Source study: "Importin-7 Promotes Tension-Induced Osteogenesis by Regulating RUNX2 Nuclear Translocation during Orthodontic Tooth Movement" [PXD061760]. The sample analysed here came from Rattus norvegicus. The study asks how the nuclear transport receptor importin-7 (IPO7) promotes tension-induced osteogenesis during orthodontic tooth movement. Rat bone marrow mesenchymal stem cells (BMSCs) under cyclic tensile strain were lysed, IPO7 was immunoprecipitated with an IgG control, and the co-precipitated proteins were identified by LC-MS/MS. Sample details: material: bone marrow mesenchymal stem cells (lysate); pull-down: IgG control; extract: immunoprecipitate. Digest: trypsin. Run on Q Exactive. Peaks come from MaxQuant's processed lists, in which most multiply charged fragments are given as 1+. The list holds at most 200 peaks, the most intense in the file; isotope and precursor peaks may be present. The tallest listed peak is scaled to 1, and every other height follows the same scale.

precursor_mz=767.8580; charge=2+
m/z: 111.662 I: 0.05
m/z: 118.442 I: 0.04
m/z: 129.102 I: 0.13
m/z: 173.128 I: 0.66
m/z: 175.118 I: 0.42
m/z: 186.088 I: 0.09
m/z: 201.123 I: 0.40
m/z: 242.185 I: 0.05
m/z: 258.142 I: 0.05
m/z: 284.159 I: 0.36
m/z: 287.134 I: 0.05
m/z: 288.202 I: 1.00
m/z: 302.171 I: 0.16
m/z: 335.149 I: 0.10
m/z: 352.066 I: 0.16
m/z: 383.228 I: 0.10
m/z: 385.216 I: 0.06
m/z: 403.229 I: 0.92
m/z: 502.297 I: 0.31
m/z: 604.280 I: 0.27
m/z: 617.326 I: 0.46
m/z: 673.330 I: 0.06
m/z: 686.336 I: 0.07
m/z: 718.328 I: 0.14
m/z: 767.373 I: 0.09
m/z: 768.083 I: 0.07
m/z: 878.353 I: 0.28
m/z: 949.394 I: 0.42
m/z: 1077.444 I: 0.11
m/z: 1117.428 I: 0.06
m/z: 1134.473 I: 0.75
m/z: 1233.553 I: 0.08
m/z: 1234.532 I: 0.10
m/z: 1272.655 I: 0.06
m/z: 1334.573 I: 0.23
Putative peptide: TVTVGQAC[Carbamidomethyl]NPTAC[Carbamidomethyl]R (99%)
PTMs: carbamidomethylation on C8 and carbamidomethylation on C13
Precursor mass error: -0.9 ppm
Explained intensity: 53%
Protein match: Filamin A (Flna, A0A8I5ZV49)
Residues: 471-484
Protein's organism: Rattus norvegicus
Measured neutral mass: 1533.701 Da
Cleavage: one end was not made by the enzyme
Order not fixed by the main ion series: T1-V2, P10-A12
Marked peaks:
y1	175.118
y2	335.149
y5	604.280
y6	718.328
y7	878.353
y8	949.394
y9	1077.444
y10	1134.473
y11	1233.553
b2	201.123
b3	302.171
b3-H2O	284.159
b4-H2O	383.228
a2	173.128
internal GQ	186.088
internal TVG	258.142